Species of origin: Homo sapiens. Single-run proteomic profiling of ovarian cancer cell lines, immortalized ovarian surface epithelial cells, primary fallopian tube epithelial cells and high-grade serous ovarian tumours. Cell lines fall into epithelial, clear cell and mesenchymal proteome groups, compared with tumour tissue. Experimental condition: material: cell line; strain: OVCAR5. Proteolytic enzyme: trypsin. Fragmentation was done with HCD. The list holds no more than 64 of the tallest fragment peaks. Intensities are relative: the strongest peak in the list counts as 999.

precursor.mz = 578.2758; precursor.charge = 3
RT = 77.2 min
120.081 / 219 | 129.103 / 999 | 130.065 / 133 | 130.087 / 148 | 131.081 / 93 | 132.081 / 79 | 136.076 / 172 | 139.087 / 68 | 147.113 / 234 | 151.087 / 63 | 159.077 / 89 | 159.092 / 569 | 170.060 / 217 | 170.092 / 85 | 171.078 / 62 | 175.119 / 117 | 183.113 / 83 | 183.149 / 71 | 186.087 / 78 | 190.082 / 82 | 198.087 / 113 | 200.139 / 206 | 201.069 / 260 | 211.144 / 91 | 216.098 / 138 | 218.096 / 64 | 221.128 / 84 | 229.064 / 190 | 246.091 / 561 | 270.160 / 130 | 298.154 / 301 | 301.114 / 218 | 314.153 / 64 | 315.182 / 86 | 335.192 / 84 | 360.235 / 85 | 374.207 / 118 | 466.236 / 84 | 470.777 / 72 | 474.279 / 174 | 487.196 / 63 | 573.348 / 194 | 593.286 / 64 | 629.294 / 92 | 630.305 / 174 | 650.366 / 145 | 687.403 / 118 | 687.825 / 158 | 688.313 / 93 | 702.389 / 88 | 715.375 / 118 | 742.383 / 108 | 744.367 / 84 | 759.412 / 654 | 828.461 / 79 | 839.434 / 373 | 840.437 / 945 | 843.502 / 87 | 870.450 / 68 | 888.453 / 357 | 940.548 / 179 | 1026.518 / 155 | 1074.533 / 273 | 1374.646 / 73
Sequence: MNIN[Deamidated]GQWEGEVNGRK
Match probability: 0.98
Also possible: none found
Modified residues: deamidation on N4 | Formula: C72H113N23O25S | Precursor error: +3.3 ppm | Share of listed intensity explained: 49% | From protein: Crk-like protein (CRKL, P46109) | Residues: 269-283 | Protein's organism: Homo sapiens | Precursor neutral mass: 1731.806 Da | Order not shown by the fragments: M1-N2, G5-Q6, G13-R14
Peak identities:
mz,ion
129.103,y1-H2O
759.412,y7
159.092,W immonium
246.091,b2
888.453,y8
1074.533,y9
147.113,y1
301.114,int(N[Deamidated]GQ)
573.348,y5
229.064,b2-NH3
630.305,y11²⁺
474.279,y4
687.825,y12²⁺
130.087,y1-NH3
742.383,y7-NH3
702.389,y6
360.235,y3
744.367,y13²⁺
1374.646,y12
870.450,y8-H2O
593.286,y10-NH3²⁺
218.096,a2
487.196,int(N[Deamidated]GQW)
Probably mixed in: KWPLYMSTK (2+), giving b2 315.182, y3 335.192, y4 466.236, y5 629.294, y7 839.434